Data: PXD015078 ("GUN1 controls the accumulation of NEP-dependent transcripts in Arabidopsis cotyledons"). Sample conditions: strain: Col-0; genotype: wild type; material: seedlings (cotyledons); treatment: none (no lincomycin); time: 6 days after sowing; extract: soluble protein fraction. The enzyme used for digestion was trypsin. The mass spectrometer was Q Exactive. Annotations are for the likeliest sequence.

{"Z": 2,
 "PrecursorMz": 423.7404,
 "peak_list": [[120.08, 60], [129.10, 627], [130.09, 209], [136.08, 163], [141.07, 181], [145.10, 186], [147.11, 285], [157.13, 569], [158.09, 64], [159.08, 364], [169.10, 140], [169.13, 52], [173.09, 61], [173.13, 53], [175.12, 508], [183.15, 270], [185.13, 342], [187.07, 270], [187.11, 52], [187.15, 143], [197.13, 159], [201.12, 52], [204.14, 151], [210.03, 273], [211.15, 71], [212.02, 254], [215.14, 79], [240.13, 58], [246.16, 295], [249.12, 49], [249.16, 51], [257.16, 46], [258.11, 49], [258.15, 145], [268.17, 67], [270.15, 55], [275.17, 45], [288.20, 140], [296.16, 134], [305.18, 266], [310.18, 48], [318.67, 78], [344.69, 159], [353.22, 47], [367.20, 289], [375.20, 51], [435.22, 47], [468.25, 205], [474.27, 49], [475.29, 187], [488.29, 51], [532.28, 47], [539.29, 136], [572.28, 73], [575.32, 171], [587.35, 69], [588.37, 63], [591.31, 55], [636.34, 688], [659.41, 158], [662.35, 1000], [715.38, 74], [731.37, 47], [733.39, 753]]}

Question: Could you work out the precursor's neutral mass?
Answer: Neutral mass: 845.466 Da; formula: (m/z − 1.00728) × 2.

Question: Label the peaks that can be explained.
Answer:
ion	m/z
y1	175.12
y2	246.16
y3	375.20
y4	488.29
y5	575.32
y6	662.35
y7	733.39
y7++	367.20
b2	185.13
y1-NH3	158.09
y7-H2O	715.38
a2	157.13

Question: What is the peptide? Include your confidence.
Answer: IASSIEAR
P(correct): 98%

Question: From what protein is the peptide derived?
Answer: HGL1 (AXX17_At3g25510, A0A178VA43), residues 955 to 962; the same sequence is also encoded elsewhere (other genes: 3).

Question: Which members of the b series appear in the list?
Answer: b2.